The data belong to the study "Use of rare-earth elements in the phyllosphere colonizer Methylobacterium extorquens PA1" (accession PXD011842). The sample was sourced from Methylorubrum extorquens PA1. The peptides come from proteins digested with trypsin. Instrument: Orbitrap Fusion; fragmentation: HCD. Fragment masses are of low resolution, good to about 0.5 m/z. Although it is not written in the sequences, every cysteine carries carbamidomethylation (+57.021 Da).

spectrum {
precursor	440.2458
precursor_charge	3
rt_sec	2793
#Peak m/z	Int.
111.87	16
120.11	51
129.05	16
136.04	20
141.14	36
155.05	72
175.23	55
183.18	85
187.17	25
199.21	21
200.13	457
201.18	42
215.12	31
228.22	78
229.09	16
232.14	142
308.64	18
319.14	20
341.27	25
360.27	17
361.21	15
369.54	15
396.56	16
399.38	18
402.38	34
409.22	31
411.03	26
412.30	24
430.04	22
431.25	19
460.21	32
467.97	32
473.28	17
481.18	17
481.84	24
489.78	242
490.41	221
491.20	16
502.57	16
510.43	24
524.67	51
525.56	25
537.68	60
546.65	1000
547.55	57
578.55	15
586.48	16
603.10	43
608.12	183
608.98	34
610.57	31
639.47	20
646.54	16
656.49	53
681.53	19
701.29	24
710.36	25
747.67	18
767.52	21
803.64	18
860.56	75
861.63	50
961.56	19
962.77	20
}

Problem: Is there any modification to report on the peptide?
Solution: The answer is no.

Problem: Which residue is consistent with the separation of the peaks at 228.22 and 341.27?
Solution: The gap amounts to 113.05; the matching residue is leucine or isoleucine (L/I) at residue mass 113.08.

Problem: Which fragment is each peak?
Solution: {"546.65": "y10²⁺", "200.13": "a2", "489.78": "y9²⁺", "232.14": "y2", "228.22": "b2", "175.23": "y1", "120.11": "immonium F", "603.10": "y11²⁺", "460.21": "y4", "215.12": "y2-NH3", "411.03": "y7²⁺", "341.27": "b3"}

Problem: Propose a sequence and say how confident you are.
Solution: NIITGFGRVEGR, probability 0.99

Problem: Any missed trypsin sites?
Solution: It contains 1, located after R8.

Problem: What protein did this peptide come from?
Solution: Propionyl-CoA carboxylase beta chain (pccB, A0A2N9AH25), residues 306 to 317 (not unique: other genes encoding it, 1).

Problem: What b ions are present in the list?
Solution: b2 and b3.